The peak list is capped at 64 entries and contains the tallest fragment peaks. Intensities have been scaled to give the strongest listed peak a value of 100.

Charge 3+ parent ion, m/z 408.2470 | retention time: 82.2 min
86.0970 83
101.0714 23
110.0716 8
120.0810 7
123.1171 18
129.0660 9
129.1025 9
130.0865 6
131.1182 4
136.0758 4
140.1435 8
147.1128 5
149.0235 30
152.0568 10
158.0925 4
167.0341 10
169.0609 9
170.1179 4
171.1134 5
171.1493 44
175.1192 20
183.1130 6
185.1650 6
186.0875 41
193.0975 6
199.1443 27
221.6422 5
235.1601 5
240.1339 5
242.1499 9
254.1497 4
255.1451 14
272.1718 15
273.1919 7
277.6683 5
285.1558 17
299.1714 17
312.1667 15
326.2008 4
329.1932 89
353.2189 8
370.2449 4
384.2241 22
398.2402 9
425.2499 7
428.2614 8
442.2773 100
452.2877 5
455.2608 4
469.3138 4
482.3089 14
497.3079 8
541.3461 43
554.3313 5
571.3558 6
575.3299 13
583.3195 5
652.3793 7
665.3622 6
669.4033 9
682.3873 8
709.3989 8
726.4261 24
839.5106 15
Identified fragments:
* 175.1192 = y1
* 272.1718 = y2
* 329.1932 = y3
* 442.2773 = y4
* 221.6422 = y4 2+
* 541.3461 = y5
* 669.4033 = y6
* 726.4261 = y7
* 839.5106 = y8
* 199.1443 = b2
* 384.2241 = b4
* 497.3079 = b5
* 554.3313 = b6
* 682.3873 = b7
* 158.0925 = y1-NH3
* 255.1451 = y2-NH3
* 312.1667 = y3-NH3
* 425.2499 = y4-NH3
* 652.3793 = y6-NH3
* 709.3989 = y7-NH3
* 665.3622 = b7-NH3
* 171.1493 = a2
* 469.3138 = a5
* 171.1134 = internal-LG
* 186.0875 = internal-GQ
* 242.1499 = internal-QL
* 285.1558 = internal-VGQ
* 299.1714 = internal-GQL
* 398.2402 = internal-VGQL
* 86.0970 = imm L/I
* 101.0714 = imm Q
Top candidate: VVGQLGQVLGPR (prob. 99%)
Modified residues: none | Precursor error: -0.2 ppm | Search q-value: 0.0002 | Precursor neutral mass: 1221.719 Da

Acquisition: The enzyme used for digestion was trypsin. Fragment spectra were generated by HCD and measured on Q Exactive HF.